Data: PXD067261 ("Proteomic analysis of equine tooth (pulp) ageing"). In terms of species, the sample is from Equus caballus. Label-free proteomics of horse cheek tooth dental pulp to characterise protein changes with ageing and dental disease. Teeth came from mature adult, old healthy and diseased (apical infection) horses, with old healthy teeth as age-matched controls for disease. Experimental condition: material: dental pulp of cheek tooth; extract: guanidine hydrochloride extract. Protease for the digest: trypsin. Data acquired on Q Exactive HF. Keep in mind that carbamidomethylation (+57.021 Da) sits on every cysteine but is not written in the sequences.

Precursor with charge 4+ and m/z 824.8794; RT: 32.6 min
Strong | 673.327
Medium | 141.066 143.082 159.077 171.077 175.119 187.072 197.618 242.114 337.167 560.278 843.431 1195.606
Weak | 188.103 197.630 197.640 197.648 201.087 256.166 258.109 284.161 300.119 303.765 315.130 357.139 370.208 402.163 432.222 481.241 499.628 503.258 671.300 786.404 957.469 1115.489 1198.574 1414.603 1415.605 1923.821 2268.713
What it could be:
  GEAGSP[+15.9949]GIP[+15.9949]GAKGEDGKDGSP[+15.9949]GEP[+15.9949]GANGLP[+15.9949]GAAGER | 0.30
Measured neutral mass: 3295.488 Da
Fragment assignments: 143.082 is int(AA), 159.077 is a2, 171.077 is int(P[+15.9949]G), 175.119 is y1, 187.072 is b2, 201.087 is int(EA), 242.114 is int(P[+15.9949]GA), 258.109 is b3, 284.161 is int(P[+15.9949]GI), 300.119 is int(P[+15.9949]GE), 315.130 is b4, 337.167 is y7²⁺, 357.139 is int(GEP[+15.9949]G), 370.208 is int(P[+15.9949]GAK), 402.163 is b5, 432.222 is y4, 503.258 is y5, 560.278 is y6, 673.327 is y7, 786.404 is y8, 843.431 is y9, 957.469 is y10, 1198.574 is y13